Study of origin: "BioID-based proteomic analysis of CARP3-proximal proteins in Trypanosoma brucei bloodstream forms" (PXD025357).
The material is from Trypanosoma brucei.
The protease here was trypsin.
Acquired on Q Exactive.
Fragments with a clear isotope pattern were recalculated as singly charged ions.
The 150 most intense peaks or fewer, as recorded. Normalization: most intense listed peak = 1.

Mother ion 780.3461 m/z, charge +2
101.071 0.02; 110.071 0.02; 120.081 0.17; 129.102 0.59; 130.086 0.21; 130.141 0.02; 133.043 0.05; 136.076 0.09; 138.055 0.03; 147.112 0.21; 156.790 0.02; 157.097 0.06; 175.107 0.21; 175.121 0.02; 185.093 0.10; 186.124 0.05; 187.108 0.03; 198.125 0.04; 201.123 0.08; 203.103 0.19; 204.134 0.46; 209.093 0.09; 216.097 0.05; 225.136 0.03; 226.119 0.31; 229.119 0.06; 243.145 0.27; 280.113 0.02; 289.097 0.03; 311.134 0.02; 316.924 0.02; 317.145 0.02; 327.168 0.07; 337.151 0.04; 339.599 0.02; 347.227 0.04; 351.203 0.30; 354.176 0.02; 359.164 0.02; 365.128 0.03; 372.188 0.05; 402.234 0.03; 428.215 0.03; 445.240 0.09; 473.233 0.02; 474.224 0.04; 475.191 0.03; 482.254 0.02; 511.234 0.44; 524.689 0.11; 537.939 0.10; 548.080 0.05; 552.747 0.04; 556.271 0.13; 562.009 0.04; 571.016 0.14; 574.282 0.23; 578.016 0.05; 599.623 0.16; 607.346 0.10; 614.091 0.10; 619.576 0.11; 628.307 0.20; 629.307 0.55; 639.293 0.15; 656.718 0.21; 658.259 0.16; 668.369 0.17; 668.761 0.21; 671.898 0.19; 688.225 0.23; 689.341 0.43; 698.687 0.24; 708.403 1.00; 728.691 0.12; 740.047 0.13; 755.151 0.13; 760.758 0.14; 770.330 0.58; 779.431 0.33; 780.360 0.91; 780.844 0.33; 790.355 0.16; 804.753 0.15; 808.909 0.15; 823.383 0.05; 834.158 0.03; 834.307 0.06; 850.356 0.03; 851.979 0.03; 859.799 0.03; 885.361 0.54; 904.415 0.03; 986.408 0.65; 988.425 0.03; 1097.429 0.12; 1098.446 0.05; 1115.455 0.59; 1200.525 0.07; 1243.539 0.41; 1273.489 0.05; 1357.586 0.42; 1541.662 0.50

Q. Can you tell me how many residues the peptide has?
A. Its length is 13 residues.

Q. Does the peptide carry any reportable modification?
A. Yes, specifically deamidation on N7 and carbamidomethylation on C10.

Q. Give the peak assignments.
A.
147.112  y1 +K
204.134  y2 +G
351.203  y3 +F
511.234  y4 +C(+57.02)
639.293  y5 +Q
770.330  y6 +M
885.361  y7 +N(+0.98)
986.408  y8 +T
1115.455  y9 +E
1243.539  y10 +K
1357.586  y11 +N
203.103  b2 +TT
317.145  b3 +N
445.240  b4 +K
574.282  b5 +E
790.355  b7 +TN(+0.98)
129.102  y1-H2O
130.086  y1-NH3
186.124  y2-H2O
187.108  y2-NH3
1097.429  y9-H2O
185.093  b2-H2O
428.215  b4-NH3
556.271  b5-H2O
175.107  a2
216.097  int TN
243.145  int NK
289.097  int QC(+57.02)
354.176  int NKE-H2O
365.128  int C(+57.02)FG
372.188  int NKE
473.233  int TNKE
101.071  Imm-Q
120.081  Imm-F
133.043  Imm-C(cam)

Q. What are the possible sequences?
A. TTNKETN(+0.98)MQC(+57.02)FGK (0.99)